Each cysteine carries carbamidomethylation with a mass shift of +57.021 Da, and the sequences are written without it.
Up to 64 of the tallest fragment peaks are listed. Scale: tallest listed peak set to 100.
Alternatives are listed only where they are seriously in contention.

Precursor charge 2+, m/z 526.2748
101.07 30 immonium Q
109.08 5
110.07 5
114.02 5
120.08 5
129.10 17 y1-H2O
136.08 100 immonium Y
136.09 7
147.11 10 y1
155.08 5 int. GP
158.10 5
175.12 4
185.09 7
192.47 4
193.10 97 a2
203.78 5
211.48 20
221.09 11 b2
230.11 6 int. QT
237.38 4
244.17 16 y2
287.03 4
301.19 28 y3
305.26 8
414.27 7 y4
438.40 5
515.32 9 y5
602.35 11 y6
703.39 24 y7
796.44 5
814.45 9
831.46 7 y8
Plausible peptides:
* GYQTSTLGPK | 99%
PTMs: none; Elemental formula: C46H74N12O16; Calculated monoisotopic mass: 1050.5346 Da; Bonds covered: 8 of 9; Protein's organism: Cupriavidus necator

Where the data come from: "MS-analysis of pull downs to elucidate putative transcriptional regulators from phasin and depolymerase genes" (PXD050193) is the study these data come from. Sample from Cupriavidus necator H16. Biotinylated promoter DNA on streptavidin magnetic beads pulled down proteins from French-press lysates. Eluates were separated by SDS-PAGE, then in-gel reduced, alkylated and trypsin-digested, and desalted on C18 StageTips. Analysis used a 50 cm C18 nanoLC column on a Q Exactive HF, DDA top10 HCD. Experimental condition: strain: Re2058/pCB113 (derived from H16); material: promoter pull-down eluate from crude protein extract; medium: mineral salts medium with canola oil and urea; treatment: promoter DNA pull-down. Proteolysis: trypsin. The instrument in this experiment was Q Exactive HF. Where isotope peaks gave a fragment's charge, it was converted to its singly charged m/z.